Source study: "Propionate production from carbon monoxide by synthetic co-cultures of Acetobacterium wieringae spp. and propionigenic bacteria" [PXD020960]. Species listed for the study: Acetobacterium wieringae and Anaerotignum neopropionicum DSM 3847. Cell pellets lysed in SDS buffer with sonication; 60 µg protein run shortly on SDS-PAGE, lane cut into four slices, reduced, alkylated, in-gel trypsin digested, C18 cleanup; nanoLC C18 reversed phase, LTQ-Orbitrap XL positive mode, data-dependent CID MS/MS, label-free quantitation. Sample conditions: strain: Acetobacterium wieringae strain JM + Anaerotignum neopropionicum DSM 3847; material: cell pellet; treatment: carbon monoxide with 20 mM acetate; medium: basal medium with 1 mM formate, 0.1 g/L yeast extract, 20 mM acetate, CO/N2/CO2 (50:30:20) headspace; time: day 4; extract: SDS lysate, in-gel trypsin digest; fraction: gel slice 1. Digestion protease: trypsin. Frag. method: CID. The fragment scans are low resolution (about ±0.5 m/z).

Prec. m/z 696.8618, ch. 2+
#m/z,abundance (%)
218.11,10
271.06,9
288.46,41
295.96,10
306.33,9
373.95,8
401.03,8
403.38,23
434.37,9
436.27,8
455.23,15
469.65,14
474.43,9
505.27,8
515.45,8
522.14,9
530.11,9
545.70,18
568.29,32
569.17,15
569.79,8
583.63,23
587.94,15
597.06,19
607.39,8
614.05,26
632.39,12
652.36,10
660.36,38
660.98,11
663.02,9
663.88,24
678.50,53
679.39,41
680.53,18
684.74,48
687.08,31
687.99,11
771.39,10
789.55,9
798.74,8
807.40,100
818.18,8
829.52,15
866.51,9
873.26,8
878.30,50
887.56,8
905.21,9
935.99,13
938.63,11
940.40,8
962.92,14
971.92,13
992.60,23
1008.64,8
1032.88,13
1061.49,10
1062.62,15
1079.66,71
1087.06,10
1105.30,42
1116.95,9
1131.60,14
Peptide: LSLSNAFDAADLR
P(correct): 0.98
PTMs: none; Calculated monoisotopic mass: 1391.7045 Da; Mass error: +3.3 ppm; Explained intensity: 34%; Backbone bonds with an ion: 9 of 12; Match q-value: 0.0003; Organism: Acetobacterium wieringae; Measured neutral mass: 1391.709 Da
Peak annotations: 288.46: y2 +LR, 403.38: y3 +D, 474.43: y4 +A, 660.36: y6 +DA, 807.40: y7 +F, 878.30: y8 +A, 992.60: y9 +N, 1079.66: y10 +S, 597.06: y11 2+ +L, 515.45: b5, 789.55: y7-H2O, 1062.62: y10-NH3